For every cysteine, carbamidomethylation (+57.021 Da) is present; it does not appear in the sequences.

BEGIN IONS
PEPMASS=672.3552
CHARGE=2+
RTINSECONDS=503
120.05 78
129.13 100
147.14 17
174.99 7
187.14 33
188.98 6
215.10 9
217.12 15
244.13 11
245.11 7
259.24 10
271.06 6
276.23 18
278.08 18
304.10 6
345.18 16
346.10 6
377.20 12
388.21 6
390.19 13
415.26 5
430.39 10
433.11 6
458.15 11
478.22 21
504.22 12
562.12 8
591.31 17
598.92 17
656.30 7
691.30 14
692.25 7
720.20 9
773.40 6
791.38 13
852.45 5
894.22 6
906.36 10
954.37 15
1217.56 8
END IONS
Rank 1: FKNYAELTVMK (99%)
Mods: none | Formula: C62H98N14O17S | Monoisotopic mass: 1342.6955 Da | Matched intensity: 46% | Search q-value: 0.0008 | Neutral mass: 1342.696 Da
Interpreted peaks: 129.13 y1-H2O; 147.14 y1; 259.24 b2-NH3; 276.23 b2; 278.08 y2; 377.20 y3; 390.19 b3; 478.22 y4; 591.31 y5; 598.92 y10²⁺; 773.40 y7-H2O; 791.38 y7; 954.37 y8

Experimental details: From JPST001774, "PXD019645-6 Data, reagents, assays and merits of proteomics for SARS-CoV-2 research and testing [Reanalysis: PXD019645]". enzyme=trypsin. Instrument = Orbitrap Fusion Lumos. Fragments were measured at unit resolution, so match them within 0.5 m/z.